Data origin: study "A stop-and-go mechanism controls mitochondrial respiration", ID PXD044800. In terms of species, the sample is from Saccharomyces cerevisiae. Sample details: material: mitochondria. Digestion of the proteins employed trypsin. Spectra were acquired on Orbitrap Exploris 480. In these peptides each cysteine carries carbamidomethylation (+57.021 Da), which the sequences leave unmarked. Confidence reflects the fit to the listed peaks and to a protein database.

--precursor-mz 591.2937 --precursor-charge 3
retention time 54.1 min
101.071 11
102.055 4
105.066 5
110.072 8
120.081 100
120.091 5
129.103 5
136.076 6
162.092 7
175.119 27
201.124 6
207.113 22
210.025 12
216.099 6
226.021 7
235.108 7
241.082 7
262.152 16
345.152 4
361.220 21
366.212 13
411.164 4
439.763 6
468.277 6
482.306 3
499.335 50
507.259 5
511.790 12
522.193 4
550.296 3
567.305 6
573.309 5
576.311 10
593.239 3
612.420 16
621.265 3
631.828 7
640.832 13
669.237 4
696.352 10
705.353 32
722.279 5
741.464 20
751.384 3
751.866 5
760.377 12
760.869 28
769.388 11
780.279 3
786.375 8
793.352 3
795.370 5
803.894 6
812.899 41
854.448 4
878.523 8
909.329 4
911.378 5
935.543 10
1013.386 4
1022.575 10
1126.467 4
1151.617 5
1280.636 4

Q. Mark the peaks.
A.
y1: 175.119
y4: 499.335
y5: 612.420
y6: 741.464
y7: 878.523
y7^2+: 439.763
y8: 935.543
y8^2+: 468.277
y9: 1022.575
y9^2+: 511.790
y10: 1151.617
y10^2+: 576.311
y11^2+: 640.832
y12^2+: 705.353
y13^2+: 769.388
y14^2+: 812.899
b2: 235.108
y4-NH3: 482.306
y10-H2O^2+: 567.305
y11-H2O^2+: 631.828
y12-H2O^2+: 696.352
y13-H2O^2+: 760.377
y13-NH3^2+: 760.869
y14-H2O^2+: 803.894
b3-H2O: 345.152
b9-H2O: 1013.386
a2: 207.113
int. SQ: 216.099
int. ESGH: 411.164
Q immonium: 101.071
E immonium: 102.055
H immonium: 110.072
F immonium: 120.081

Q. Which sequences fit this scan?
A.
  FSQEEESGHEIPVKR - 0.99

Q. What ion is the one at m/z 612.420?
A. Ion: y5. m/z: 612.420. Corresponds to the last 5 residues (IPVKR), charge 1+.

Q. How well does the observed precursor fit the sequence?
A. That is an error of +3.2 ppm, since the calculated m/z is 591.2918.